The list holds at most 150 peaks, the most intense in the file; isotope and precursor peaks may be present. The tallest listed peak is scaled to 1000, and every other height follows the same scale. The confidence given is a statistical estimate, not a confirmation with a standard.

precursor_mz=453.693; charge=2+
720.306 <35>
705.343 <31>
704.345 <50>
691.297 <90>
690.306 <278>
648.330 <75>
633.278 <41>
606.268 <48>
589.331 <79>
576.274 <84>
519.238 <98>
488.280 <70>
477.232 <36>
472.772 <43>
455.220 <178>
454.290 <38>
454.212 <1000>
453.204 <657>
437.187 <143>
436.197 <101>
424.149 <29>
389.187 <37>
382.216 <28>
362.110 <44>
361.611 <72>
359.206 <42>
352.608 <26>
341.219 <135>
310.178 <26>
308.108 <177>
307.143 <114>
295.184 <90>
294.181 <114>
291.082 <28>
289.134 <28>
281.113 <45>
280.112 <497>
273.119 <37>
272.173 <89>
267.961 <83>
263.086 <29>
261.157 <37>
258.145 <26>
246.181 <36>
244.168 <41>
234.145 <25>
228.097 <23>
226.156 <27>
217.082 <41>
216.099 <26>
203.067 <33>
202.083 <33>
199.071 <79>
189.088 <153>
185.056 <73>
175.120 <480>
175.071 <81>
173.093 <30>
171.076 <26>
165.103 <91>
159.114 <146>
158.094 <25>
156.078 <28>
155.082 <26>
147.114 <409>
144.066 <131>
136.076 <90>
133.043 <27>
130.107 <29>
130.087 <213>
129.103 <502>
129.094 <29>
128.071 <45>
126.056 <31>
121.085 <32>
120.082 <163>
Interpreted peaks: y1 = 175.12, y2 = 272.17, y3 = 359.21, y4 = 519.24, y5 = 633.28, y6 = 690.31, b2 = 217.08, y1-NH3 = 158.09, b2-H2O = 199.07, a2 = 189.09, internal TGN = 273.12, imm(C(cam)) = 133.04
Match: DTGNC[+57.0215]SPR (confidence 99%)
Modifications: carbamidomethylation on C5
Molecular formula: C33H55N13O15S
Backbone bonds with an ion: 6 of 7
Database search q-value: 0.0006

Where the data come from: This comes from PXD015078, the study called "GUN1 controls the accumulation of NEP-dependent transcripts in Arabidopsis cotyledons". Species of origin: Arabidopsis thaliana. Conditions of this sample: strain: Col-0; genotype: wild type; material: seedlings (cotyledons); treatment: lincomycin; time: 6 days after sowing; extract: soluble protein fraction. Proteolysis: trypsin. Instrument used: Q Exactive.